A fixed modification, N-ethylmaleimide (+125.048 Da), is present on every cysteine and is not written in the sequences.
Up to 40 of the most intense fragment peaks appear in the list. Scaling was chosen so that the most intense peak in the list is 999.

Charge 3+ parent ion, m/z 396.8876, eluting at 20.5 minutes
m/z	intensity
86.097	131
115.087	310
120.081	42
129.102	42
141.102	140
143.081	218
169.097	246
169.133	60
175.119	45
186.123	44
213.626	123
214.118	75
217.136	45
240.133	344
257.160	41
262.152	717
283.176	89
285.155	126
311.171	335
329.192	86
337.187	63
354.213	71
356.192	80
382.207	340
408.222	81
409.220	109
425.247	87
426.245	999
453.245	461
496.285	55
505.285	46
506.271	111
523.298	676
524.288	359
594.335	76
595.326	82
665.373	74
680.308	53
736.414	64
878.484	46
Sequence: AAPAAAAAAPPGPR (prob. 99%)
PTMs: none
Calculated monoisotopic mass: 1187.6411 Da
Protein: Dihydrolipoyllysine-residue acetyltransferase component of pyruvate dehydrogenase complex, mitochondrial (Dlat, P08461)
Organism: Rattus norvegicus
Observed mass: 1187.641 Da
Order not shown by the fragments: G12-P13
Interpreted peaks:
426.25: y4
262.15: y5^2+
523.30: y5
453.25: b6
240.13: b3
382.21: b5
311.17: b4
115.09: a2
169.10: internal AP
143.08: b2
141.10: internal AP-CO
285.16: internal AAAA
213.63: y4^2+
506.27: b7-H2O
409.22: y4-NH3
283.18: a4
425.25: a6
329.19: y3
594.34: y6
214.12: internal AAA
665.37: y7
354.21: a5
736.41: y8
337.19: internal AAPP
878.48: y10
175.12: y1

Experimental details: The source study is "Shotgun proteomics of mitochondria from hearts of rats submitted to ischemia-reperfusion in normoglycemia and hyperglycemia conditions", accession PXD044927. The sample was obtained from Rattus norvegicus. Proteolytic enzyme: trypsin. MS used: Q Exactive HF.